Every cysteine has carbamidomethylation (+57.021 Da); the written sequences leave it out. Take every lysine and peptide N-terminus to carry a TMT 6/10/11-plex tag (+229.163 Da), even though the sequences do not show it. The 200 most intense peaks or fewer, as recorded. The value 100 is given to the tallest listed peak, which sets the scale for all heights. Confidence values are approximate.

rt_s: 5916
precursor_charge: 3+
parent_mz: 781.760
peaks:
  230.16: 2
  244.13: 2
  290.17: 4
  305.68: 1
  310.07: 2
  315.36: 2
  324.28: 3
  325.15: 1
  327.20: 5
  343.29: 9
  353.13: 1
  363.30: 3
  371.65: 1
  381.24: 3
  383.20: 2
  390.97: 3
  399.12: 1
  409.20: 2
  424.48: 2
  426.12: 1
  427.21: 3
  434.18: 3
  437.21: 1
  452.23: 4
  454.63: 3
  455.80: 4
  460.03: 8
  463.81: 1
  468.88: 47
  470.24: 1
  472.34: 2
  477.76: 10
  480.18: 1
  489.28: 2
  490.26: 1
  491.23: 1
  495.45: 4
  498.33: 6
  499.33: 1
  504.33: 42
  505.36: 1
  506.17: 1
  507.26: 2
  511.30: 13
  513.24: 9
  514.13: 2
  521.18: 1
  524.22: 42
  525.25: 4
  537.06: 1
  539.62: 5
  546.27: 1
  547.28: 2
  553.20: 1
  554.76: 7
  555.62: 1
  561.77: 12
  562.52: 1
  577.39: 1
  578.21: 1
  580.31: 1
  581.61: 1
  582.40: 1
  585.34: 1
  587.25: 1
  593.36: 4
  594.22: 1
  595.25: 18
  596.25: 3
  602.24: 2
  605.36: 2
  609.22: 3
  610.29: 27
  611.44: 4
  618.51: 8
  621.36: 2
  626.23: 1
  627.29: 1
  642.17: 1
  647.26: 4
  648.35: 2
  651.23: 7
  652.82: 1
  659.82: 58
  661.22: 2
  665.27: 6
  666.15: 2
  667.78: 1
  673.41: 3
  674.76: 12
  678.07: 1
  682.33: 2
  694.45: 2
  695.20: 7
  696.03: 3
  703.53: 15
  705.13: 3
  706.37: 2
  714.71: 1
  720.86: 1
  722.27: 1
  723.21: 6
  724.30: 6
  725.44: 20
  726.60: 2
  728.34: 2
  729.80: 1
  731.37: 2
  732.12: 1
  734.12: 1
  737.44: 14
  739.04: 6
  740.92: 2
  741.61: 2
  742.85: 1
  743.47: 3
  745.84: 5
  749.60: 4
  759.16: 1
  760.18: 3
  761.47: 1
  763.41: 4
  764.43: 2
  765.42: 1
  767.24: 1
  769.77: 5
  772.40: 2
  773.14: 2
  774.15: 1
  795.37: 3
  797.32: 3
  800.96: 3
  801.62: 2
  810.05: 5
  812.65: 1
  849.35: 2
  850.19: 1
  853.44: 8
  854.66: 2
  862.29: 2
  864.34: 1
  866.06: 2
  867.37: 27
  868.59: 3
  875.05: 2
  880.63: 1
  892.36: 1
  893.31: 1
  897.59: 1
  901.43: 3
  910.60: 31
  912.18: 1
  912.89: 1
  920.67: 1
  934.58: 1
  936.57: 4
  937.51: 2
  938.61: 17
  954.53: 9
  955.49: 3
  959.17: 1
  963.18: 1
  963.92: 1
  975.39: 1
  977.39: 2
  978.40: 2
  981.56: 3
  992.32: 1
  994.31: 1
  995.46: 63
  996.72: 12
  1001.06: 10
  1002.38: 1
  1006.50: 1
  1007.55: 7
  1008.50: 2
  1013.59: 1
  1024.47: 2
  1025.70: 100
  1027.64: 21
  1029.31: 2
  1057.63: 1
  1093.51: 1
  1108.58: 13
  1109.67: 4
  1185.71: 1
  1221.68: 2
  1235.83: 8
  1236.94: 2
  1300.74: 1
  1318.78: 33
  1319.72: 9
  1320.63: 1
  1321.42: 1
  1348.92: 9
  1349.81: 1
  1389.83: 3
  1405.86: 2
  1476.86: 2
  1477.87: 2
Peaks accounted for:
| m/z | ion |
|---|---|
| 290.17 | y2 |
| 343.29 | b1 |
| 409.20 | y3-H2O |
| 427.21 | y3 |
| 477.76 | b7++ |
| 498.33 | y10++ |
| 511.30 | b3 |
| 513.24 | b8++ |
| 524.22 | y4 |
| 525.25 | y4 isotope |
| 554.76 | y11++ |
| 561.77 | b9++ |
| 595.25 | y5 |
| 596.25 | y5 isotope |
| 610.29 | b4 |
| 618.51 | b10++ |
| 659.82 | y13++ |
| 674.76 | b11++ |
| 703.53 | b12++ |
| 725.44 | b5 |
| 726.60 | b5 isotope |
| 739.04 | b13++ |
| 745.84 | y15++ |
| 810.05 | y16++ |
| 849.35 | y8-H2O |
| 850.19 | y8-H2O isotope |
| 853.44 | b6 |
| 867.37 | y8 |
| 910.60 | b17++ |
| 936.57 | b7-H2O |
| 937.51 | b7-H2O isotope |
| 938.61 | y9 |
| 954.53 | b7 |
| 955.49 | b7 isotope |
| 995.46 | y10 |
| 1001.06 | y20++ |
| 1007.55 | b8-H2O |
| 1008.50 | b8-H2O isotope |
| 1025.70 | b8 |
| 1027.64 | b19++ |
| 1108.58 | y11 |
| 1109.67 | y11 isotope |
| 1235.83 | b10 |
| 1236.94 | b10 isotope |
| 1318.78 | y13 |
| 1319.72 | y13 isotope |
| 1348.92 | b11 |
| 1349.81 | b11 isotope |
| 1389.83 | y14 |
| 1405.86 | b12 |
| 1476.86 | b13 |
| 1477.87 | b13 isotope |
Leading candidate: LPAVDQTAPLLGASGQAPHRD (high)
Theoretical neutral mass: 2342.2545 Da | Share of listed intensity explained: 63%

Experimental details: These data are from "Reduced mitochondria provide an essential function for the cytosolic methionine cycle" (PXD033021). The sample is from Paratrimastix pyriformis. The study maps the subcellular proteome of the free-living anaerobic flagellate Paratrimastix pyriformis, which has reduced mitochondria, using LOPIT. Differential centrifugation fractions were TMT-labelled, pooled into one multiplex and split into high-pH reversed-phase fractions, to assign proteins to organelles including those of one-carbon folate metabolism. The sample: material: cells; tmt channels: differential centrifugation subcellular fractions (LOPIT). Digest: trypsin. Fragmentation by CID; spectra measured on Orbitrap Fusion. Expect fragment mass errors of up to 0.5 m/z.